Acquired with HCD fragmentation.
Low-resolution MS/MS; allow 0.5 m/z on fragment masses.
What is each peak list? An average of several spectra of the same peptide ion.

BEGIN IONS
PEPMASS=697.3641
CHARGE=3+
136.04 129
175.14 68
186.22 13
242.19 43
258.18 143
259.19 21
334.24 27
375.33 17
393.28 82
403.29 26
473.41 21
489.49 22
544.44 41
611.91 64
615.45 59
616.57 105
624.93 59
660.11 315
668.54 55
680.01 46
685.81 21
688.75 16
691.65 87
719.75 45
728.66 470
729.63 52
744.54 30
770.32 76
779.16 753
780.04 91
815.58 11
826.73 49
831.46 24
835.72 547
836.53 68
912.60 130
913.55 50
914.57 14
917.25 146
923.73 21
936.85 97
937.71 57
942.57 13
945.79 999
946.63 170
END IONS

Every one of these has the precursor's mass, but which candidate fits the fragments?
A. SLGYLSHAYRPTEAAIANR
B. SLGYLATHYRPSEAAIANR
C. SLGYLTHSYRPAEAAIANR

The answer is C, SLGYLTHSYRPAEAAIANR. Matched b and y ions stand at 11 for A, 11 for B and 15 for C.

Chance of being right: 99%
Identified fragments: 136.04 is Imm-Y | 175.14 is y1 | 258.18 is b3 | 393.28 is a4 | 403.29 is b4-H2O | 473.41 is y4 | 544.44 is y5 | 611.91 is y16³⁺ | 615.45 is y6 | 616.57 is y11²⁺ | 660.11 is y12²⁺ | 668.54 is y18³⁺ | 691.65 is parent-H2O³⁺ | 728.66 is y13²⁺ | 744.54 is y7 | 779.16 is y14²⁺ | 815.58 is y8 | 831.46 is a8 | 835.72 is y15²⁺ | 912.60 is y9 | 913.55 is y9 13C | 917.25 is y16²⁺ | 936.85 is y17-H2O²⁺ or y17-NH3²⁺ | 945.79 is y17²⁺